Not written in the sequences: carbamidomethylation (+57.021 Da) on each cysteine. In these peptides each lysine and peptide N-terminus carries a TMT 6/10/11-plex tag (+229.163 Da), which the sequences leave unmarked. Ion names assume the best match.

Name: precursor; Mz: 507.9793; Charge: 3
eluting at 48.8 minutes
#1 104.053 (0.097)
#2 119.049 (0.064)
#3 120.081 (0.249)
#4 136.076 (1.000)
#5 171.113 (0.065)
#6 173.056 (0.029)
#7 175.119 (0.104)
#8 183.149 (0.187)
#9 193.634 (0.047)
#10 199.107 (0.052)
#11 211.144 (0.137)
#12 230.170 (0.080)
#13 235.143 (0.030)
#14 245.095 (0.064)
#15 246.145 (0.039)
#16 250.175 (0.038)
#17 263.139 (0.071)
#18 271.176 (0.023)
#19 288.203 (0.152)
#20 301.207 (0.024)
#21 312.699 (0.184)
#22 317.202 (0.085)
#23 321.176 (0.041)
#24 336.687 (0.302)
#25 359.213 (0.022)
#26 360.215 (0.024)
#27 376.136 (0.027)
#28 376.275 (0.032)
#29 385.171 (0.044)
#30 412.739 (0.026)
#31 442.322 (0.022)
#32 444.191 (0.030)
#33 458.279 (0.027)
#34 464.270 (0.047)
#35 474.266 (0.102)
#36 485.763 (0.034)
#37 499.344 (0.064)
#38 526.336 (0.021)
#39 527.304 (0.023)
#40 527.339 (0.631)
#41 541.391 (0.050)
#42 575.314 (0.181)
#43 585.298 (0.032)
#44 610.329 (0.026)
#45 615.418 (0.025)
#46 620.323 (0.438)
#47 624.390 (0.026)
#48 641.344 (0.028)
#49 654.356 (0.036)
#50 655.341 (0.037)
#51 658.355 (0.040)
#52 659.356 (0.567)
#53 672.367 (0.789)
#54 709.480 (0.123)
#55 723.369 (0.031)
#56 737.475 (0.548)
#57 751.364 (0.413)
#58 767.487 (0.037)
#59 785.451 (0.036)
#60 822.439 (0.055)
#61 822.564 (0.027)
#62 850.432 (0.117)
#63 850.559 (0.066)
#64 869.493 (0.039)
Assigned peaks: y1 (175.119), cleaved tag (230.170), y2-17 (271.176), y2 (288.203), b1 (317.202), y6^2+ (336.687), int. PTGE (385.171), y4 (474.266), a3 (499.344), b3 (527.339), y5 (575.314), b4 (624.390), y6-18 (654.356), y6-17 (655.341), y6 (672.367), a5 (709.480), b5 (737.475), y7 (785.451), a6 (822.564), b6 (850.559)
Potential peptides:
* SPIPLIPTGELR, 99%
Mods: only the fixed ones
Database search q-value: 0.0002
Precursor neutral mass: 1520.916 Da

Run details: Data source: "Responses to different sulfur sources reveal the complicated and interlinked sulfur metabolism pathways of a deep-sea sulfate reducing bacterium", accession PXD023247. Derived from Oceanidesulfovibrio marinus. The digesting enzyme was trypsin. The spectra come from Q Exactive Plus, and fragmentation was by HCD.